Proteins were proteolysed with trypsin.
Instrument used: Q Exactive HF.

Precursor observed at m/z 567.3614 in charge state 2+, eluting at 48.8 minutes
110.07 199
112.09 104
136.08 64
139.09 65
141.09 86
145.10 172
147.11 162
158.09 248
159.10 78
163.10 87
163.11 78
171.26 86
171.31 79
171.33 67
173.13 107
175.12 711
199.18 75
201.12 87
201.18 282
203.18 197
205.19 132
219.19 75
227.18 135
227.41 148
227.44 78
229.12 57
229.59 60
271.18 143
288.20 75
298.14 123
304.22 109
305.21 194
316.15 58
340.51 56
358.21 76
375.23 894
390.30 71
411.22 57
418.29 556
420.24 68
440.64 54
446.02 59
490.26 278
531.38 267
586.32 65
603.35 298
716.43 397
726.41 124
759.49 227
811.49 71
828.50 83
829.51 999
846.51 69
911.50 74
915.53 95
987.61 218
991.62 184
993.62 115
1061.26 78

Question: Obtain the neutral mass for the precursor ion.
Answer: In daltons, 1132.708, from (m/z − 1.00728) × 2.

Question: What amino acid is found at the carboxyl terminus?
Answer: Arginine, i.e. R.

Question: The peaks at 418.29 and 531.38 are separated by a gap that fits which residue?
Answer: A residue mass of 113.08, that of leucine or isoleucine (L/I), matches the observed gap of 113.09.

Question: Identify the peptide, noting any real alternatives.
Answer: (itraq8)-LLLDSLR 90%; (itraq8)-LIIDSLR 10%

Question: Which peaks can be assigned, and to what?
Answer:
112.09 imm(R-NH3)
158.09 y1-NH3
173.13 int SL-CO
175.12 y1
199.18 int LL-CO
201.12 int SL
227.18 int LL
229.12 int LD
271.18 y2-NH3
288.20 y2
305.21 cleaved tag
358.21 y3-NH3
375.23 y3
390.30 a1
418.29 b1
490.26 y4
531.38 b2
586.32 y5-NH3
603.35 y5
716.43 y6
759.49 b4
828.50 b5-H2O
846.51 b5

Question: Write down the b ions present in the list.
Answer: b1, b2, b4 and b5.